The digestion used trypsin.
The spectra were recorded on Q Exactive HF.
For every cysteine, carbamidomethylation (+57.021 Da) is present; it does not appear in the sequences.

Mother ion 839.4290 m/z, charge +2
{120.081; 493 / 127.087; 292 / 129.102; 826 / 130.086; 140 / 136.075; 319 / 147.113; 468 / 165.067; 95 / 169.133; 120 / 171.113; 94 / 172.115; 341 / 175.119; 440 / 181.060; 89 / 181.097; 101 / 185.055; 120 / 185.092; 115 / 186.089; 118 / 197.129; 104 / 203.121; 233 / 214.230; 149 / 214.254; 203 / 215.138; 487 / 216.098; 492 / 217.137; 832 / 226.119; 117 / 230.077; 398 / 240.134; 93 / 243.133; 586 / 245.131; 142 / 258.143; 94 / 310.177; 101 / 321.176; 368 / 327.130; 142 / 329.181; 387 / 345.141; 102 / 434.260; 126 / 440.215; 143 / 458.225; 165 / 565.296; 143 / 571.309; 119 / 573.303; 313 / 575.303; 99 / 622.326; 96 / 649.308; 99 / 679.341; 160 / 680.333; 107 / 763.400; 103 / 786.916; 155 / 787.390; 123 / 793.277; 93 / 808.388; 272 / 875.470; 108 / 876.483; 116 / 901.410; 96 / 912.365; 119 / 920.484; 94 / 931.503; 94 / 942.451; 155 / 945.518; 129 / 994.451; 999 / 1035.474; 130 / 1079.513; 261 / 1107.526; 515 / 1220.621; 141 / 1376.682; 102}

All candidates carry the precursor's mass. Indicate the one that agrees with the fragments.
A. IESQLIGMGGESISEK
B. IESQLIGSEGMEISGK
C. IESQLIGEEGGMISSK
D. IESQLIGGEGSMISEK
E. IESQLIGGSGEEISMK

Answer: C, IESQLIGEEGGMISSK. Count the b and y ions that match: 7 for A, 7 for B, 13 for C, 7 for D and 7 for E.

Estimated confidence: 0.90
Fragment matches: 994.451 is y10, 129.102 is y1-H2O, 243.133 is b2, 1107.526 is y11, 215.138 is a2, 147.113 is y1, 329.181 is internal SQL, 321.176 is y3, 808.388 is y8, 458.225 is b4, 679.341 is y7, 565.296 is y5, 440.215 is b4-H2O, 327.130 is internal ESQ-H2O, 1220.621 is y12, 130.086 is y1-NH3, 434.260 is y4, 571.309 is b5, 345.141 is internal ESQ, 622.326 is y6